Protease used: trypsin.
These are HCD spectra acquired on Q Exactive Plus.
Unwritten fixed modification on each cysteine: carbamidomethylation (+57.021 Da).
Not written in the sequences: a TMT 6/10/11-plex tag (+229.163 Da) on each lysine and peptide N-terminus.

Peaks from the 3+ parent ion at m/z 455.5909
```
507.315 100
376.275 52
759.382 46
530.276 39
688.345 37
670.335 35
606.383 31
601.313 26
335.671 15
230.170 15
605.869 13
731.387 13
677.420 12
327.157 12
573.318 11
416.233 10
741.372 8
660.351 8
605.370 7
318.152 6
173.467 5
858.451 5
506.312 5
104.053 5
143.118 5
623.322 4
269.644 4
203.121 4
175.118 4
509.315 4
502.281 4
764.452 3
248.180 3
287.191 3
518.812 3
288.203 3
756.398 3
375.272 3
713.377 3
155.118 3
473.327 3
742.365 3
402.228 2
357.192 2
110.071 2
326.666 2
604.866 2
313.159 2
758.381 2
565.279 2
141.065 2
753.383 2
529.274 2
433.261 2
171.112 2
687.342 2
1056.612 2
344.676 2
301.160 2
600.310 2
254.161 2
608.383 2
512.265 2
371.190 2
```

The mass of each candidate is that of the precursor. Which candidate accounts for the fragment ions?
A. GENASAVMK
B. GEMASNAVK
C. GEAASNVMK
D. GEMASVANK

Answer: A
Count the b and y ions that match: 13 for A, 3 for B, 8 for C and 3 for D.

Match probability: 99%
Peak labels:
| m/z | ion |
|---|---|
| 104.053 | immonium M |
| 143.118 | int(AV-CO) |
| 171.112 | int(AV) |
| 230.170 | cleaved tag |
| 254.161 | y2++ |
| 287.191 | b1 |
| 376.275 | y1 |
| 416.233 | b2 |
| 502.281 | a3 |
| 507.315 | y2 |
| 512.265 | b3-H2O |
| 530.276 | b3 |
| 573.318 | a4 |
| 601.313 | b4 |
| 606.383 | y3 |
| 660.351 | a5 |
| 670.335 | b5-H2O |
| 677.420 | y4 |
| 688.345 | b5 |
| 731.387 | a6 |
| 741.372 | b6-H2O |
| 759.382 | b6 |
| 764.452 | y5 |
| 858.451 | b7 |